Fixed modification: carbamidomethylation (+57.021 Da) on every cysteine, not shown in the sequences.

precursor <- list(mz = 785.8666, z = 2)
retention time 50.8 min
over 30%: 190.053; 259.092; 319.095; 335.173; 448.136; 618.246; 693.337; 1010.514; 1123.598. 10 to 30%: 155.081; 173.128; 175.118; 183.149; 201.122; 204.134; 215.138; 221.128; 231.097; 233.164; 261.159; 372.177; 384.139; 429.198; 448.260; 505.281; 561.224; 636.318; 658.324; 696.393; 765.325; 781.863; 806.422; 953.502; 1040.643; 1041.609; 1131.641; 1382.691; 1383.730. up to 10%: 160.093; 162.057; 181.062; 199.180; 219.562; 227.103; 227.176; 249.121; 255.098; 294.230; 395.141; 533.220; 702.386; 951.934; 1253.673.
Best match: (ac)-M(ox)EEIGFLGMGIMGK
Probability: 0.99
Competing matches: n/a
Modified residues: acetylation on the N-terminus and oxidation on M1
Elemental formula: C68H111N15O21S3
Share of listed intensity explained: 70%
Backbone bonds with an ion: 12 of 13
Source protein: Glyoxylate/succinic semialdehyde reductase 1 (LOC107795700, A0A1S4AB88)
Position in protein: 1-14
Residues the ladder does not order: G13-K14
Peak labels: a1 162.057 | b1 190.053 | y2 204.134 | int(EE-28) 231.097 | int(FL-28) 233.164 | b2-64 255.098 | int(EE) 259.092 | int(FL) 261.159 | b2 319.095 | y3 335.173 | int(EEI) 372.177 | b3-64 384.139 | int(EEIG) 429.198 | b3 448.136 | y4 448.260 | y5 505.281 | b4 561.224 | b5 618.246 | y6 636.318 | y7 693.337 | b6 765.325 | y8 806.422 | y9 953.502 | y10 1010.514 | y11 1123.598

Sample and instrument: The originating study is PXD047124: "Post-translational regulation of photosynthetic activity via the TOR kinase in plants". The sample was taken from Nicotiana benthamiana. The sample: material: leaf. Protein cleavage by trypsin. The instrument was Q Exactive, and the fragmentation method was HCD.